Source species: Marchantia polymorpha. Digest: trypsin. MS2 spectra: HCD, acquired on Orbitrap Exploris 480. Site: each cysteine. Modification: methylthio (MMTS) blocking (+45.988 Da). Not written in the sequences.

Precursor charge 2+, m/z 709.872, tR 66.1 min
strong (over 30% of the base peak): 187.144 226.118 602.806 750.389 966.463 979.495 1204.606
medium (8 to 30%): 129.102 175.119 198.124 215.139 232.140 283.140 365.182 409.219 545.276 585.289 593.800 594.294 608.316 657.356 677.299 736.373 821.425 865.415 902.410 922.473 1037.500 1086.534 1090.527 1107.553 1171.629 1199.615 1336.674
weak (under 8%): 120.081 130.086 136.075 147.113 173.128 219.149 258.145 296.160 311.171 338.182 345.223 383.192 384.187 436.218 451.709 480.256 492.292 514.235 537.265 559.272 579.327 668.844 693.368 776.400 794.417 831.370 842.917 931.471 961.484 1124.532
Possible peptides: {"TLPQGTAGNSFLGR": "99%"}
Modifications: none | Elemental formula: C61H99N19O20 | Intensity explained: 60% | Bonds covered: 12 of 13 | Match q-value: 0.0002 | Protein's organism: Marchantia polymorpha | Order taken from the database: T1-L2
What each peak is:
ion	m/z
imm F	120.081
y1	175.119
a2	187.144
PQ-CO internal	198.124
b2	215.139
PQ internal	226.118
y2	232.140
PQG internal	283.140
y3	345.223
PQGT internal	384.187
y4	492.292
y11-H2O²⁺	545.276
y5	579.327
y12-H2O²⁺	593.800
y12-NH3²⁺	594.294
y12²⁺	602.806
y6	693.368
y7	750.389
y8	821.425
y9	922.473
y10-H2O	961.484
y10	979.495
y11-NH3	1090.527
y11	1107.553
y12	1204.606